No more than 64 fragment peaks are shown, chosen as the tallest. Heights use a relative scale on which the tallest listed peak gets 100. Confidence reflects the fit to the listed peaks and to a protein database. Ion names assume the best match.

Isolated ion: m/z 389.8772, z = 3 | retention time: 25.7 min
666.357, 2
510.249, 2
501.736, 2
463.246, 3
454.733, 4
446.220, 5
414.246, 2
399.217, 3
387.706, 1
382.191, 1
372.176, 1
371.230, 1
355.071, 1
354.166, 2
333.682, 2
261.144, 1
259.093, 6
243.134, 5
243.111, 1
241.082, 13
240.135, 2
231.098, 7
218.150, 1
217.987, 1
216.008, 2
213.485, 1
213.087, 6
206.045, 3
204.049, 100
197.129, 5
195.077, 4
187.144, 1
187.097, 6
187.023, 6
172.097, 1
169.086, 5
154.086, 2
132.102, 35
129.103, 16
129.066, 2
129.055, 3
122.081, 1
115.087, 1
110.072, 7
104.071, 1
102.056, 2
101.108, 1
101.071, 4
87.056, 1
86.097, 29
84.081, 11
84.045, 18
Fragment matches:
- 132.10: y1 +L
- 371.23: b3 +KEI
- 666.36: b6 +SAH
- 333.68: b6++
- 454.73: b8++ +NQ
- 243.13: y2-NH3
- 240.14: b2-H2O
- 382.19: b7-NH3++
- 446.22: b8-NH3++
- 510.25: b9-NH3++
- 101.11: a1
- 84.05: immonium E-H2O
- 84.08: immonium K-NH3
- 86.10: immonium L/I
- 87.06: immonium N
- 101.07: immonium Q
- 102.06: immonium E
- 110.07: immonium H
Hits:
#1 KEISAHNQQL (0.90)
Mods: none
Calculated mass: 1166.6044 Da
Protein match: Histone-lysine N-methyltransferase, H3 lysine-79 specific (DOT1L, Q8TEK3)
Species: Homo sapiens
Neutral mass: 1166.610 Da
Order not shown by the fragments: K1-I3, S4-H6, N7-Q8

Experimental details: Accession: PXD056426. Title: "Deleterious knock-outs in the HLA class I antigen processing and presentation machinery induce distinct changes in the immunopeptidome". The sample was sourced from Homo sapiens. Recorded for this sample: strain: HAP1; material: cultured cells; extract: HLA class I immunopeptides (W6/32 immunoprecipitation). Data were acquired on peptides that had not been treated with a protease. The peptide ions were fragmented by HCD; the mass spectrometer was Q Exactive HF.